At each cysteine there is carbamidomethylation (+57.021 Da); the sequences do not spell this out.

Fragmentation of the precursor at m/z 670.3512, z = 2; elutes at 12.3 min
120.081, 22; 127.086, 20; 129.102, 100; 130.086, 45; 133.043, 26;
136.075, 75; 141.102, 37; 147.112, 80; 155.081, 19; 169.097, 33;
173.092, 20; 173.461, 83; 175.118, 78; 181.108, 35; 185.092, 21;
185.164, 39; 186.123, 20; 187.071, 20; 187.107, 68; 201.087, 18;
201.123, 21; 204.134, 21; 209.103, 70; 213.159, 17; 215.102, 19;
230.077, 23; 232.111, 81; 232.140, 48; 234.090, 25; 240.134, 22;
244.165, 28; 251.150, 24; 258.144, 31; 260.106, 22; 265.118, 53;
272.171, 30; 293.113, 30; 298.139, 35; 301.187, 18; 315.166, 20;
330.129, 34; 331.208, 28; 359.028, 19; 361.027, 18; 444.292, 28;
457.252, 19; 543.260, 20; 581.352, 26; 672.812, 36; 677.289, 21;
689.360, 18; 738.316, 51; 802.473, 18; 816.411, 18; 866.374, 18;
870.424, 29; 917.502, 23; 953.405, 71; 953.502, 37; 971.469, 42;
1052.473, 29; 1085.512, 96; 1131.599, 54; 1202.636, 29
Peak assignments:
* 175.118 = y(1) +R
* 802.473 = y(7)
* 917.502 = y(8) +D
* 1131.599 = y(10) +DV
* 1202.636 = y(11) +A
* 209.103 = b(2) +HA
* 181.108 = a(2)
Potential peptides:
1. HADVDKVVEATR (very likely)
Mods: none | Elemental formula: C56H94N18O20 | Error: -1.0 ppm

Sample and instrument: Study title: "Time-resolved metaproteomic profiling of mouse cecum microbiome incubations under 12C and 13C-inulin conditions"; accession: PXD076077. Proteins were digested with trypsin. The spectra come from Orbitrap Fusion, and fragmentation was by HCD.